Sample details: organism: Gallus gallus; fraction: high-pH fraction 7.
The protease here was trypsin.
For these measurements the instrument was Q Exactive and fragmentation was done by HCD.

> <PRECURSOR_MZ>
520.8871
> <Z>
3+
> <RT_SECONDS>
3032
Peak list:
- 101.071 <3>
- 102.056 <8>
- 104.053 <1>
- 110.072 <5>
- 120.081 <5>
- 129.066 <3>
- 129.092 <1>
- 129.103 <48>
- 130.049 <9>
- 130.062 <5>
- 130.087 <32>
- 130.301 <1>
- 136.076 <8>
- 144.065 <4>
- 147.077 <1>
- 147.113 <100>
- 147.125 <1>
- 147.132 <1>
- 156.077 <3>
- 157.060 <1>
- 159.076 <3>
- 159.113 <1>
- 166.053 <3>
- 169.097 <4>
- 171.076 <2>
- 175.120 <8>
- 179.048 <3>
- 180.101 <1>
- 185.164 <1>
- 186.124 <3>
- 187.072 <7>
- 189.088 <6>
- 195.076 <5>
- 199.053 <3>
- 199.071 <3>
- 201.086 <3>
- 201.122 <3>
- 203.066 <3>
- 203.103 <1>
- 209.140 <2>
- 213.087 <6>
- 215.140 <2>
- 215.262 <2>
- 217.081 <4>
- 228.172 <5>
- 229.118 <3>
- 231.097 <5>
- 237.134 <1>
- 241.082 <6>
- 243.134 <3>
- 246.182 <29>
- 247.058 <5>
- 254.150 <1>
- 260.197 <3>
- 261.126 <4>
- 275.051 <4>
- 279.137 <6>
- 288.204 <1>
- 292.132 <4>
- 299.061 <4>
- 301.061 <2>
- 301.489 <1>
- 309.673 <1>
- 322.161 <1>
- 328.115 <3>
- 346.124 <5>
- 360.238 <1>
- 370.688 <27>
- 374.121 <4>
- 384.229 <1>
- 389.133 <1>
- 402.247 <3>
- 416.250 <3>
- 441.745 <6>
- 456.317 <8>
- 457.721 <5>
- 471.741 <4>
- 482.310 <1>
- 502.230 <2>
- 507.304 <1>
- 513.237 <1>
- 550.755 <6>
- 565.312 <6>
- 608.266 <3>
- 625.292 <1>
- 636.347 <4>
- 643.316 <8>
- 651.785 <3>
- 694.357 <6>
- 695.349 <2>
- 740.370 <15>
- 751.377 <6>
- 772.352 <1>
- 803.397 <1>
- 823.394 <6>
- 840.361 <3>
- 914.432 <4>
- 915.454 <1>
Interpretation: EESDGEYDEFGRK - 99%
Mods: none; Elemental formula: C65H93N17O28; Share of listed intensity explained: 46%; Cleavages seen: 9 of 12; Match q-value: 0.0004
Peak annotations: a1 102.056, imm F 120.081, y1-H2O 129.103, y1-NH3 130.087, imm Y 136.076, y1 147.113, a2 231.097, b2-H2O 241.082, y5-H2O(2+) 309.673, b3-H2O 328.115, b3 346.124, y3 360.238, internal ESDG 389.133, y7(2+) 457.721, y4 507.304, y8-H2O(2+) 513.237, y9(2+) 550.755, y10(2+) 608.266, y5 636.347, y11(2+) 651.785, y6 751.377, y7 914.432